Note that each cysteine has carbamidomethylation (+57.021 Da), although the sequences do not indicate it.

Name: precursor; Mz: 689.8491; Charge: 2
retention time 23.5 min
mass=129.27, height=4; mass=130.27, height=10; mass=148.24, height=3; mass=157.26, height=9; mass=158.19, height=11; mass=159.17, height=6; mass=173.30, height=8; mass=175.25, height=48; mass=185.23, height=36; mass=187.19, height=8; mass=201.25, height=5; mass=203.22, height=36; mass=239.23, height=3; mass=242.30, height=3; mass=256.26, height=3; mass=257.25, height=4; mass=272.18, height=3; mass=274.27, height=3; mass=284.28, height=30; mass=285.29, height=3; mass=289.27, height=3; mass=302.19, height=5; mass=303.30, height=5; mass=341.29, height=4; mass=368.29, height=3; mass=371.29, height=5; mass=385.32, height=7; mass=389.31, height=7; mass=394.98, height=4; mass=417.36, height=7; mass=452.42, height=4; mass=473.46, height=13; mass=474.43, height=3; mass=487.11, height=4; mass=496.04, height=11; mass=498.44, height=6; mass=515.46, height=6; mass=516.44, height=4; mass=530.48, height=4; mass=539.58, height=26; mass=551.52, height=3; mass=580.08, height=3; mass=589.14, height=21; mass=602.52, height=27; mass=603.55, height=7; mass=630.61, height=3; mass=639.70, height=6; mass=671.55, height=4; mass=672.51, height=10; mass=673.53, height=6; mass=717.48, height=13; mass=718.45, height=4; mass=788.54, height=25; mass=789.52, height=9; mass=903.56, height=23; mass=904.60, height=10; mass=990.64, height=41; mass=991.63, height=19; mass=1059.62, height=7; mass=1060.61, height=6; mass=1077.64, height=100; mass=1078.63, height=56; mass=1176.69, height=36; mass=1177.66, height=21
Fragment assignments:
- y1-H2O, 157.26
- y1-NH3, 158.19
- y1 or a2, 175.25
- b2-H2O, 185.23
- b2, 203.22
- a3, 274.27
- b3-H2O, 284.28
- b3, 302.19
- y2, 303.30
- b4-H2O, 371.29
- b4, 389.31
- y7++, 394.98
- y8++, 452.42
- y4, 473.46
- y4 13C, 474.43
- y9++, 496.04
- y10++, 539.58
- y11++, 589.14
- y5, 602.52
- y5 13C, 603.55
- y6, 717.48
- y6 13C, 718.45
- y7, 788.54
- y7 13C, 789.52
- y8, 903.56
- y8 13C, 904.60
- y9, 990.64
- y9 13C, 991.63
- y10-H2O, 1059.62
- y10, 1077.64
- y10 13C, 1078.63
- y11, 1176.69
- y11 13C, 1177.66
Candidates, best first: {"TTVSSDADEGLKR": "99%"}
PTMs: none
Precursor mass error: +7.3 ppm
Intensity explained: 81%
Bonds covered: 9 of 12
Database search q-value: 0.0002
Protein's organism: Trypanosoma brucei
Neutral mass: 1377.684 Da
Order taken from the database: G10-L11, K12-R13

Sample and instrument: Sample organism: Trypanosoma brucei. Sample conditions: strain: procyclic form 29-13; material: mitochondrial extract; extract: streptavidin pulldown of biotinylated proteins; genotype: RESC8-TurboID, RESC14 RNAi. The peptides come from proteins digested with trypsin. Run on Orbitrap Fusion Lumos, fragmented with HCD. The fragment scans are low resolution (about ±0.5 m/z).